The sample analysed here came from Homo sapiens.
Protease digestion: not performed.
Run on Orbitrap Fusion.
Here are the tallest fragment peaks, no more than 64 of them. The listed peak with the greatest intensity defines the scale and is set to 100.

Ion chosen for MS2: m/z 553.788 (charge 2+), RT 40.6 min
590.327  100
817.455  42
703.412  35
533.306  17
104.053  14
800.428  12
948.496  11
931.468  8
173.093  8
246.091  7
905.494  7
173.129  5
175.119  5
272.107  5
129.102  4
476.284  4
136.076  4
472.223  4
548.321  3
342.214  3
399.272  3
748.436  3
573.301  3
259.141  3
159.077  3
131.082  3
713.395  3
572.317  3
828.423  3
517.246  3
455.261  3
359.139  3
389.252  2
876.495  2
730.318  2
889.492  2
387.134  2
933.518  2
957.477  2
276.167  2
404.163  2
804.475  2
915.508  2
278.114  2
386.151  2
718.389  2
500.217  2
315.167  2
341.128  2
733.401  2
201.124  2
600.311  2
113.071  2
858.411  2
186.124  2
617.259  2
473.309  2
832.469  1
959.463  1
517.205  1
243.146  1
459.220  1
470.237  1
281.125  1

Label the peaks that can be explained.
590.327 y6 | 817.455 y8 | 703.412 y7 | 533.306 y5 | 104.053 immonium M | 800.428 y8-NH3 | 948.496 y9 | 931.468 y9-NH3 | 246.091 internal MN | 173.129 internal SL-CO | 175.119 y1 | 272.107 b3-H2O | 476.284 y4 | 573.301 y6-NH3 | 259.141 y2-NH3 | 159.077 b2 | 131.082 a2 | 572.317 y6-H2O | 517.246 b5 | 389.252 y3 | 387.134 b4-NH3 | 276.167 y2 | 404.163 b4 | 386.151 b4-H2O | 500.217 b5-NH3 | 315.167 internal LGGS | 201.124 internal SL

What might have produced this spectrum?
* GTMNLGGSLTR 99%

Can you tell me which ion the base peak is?
At m/z 590.327 the ion is y6, which denotes the last 6 residues (GGSLTR), charge 1+.